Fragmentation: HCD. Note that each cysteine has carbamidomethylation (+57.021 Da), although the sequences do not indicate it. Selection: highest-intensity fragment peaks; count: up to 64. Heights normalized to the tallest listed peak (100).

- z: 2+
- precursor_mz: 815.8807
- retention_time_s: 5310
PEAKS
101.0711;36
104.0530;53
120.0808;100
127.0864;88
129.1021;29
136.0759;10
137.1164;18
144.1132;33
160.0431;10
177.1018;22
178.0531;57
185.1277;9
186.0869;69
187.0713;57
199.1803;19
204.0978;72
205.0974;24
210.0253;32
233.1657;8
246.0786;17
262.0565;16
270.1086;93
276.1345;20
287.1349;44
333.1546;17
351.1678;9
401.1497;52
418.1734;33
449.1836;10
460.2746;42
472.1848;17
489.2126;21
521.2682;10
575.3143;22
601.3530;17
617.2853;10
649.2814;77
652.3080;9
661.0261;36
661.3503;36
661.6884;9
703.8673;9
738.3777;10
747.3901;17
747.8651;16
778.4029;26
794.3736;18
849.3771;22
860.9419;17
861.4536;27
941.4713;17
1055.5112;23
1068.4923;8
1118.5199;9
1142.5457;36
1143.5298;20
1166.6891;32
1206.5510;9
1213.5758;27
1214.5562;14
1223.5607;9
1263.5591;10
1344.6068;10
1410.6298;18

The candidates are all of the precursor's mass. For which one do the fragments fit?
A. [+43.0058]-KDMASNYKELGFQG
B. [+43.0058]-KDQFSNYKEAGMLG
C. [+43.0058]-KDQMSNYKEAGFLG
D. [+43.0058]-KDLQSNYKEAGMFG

Option A: [+43.0058]-KDMASNYKELGFQG. Series b and y, matched ions: 13 for A, 3 for B, 2 for C and 2 for D.

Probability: 99%
Peak annotations:
101.0711 → Imm-Q
104.0530 → Imm-M
120.0808 → Imm-F
136.0759 → Imm-Y
144.1132 → a1
177.1018 → internal-GF-28
186.0869 → y2-18
187.0713 → y2-17
204.0978 → y2
205.0974 → internal-GF
270.1086 → b2-17
276.1345 → internal-FQ
287.1349 → b2
333.1546 → y3-18
351.1678 → y3
401.1497 → b3-17
418.1734 → b3
472.1848 → b4-17
489.2126 → b4
521.2682 → y5
778.4029 → y7
941.4713 → y8
1055.5112 → y9
1142.5457 → y10
1206.5510 → b10-17
1213.5758 → y11
1223.5607 → b10
1263.5591 → b11-17
1344.6068 → y12
1410.6298 → b12-17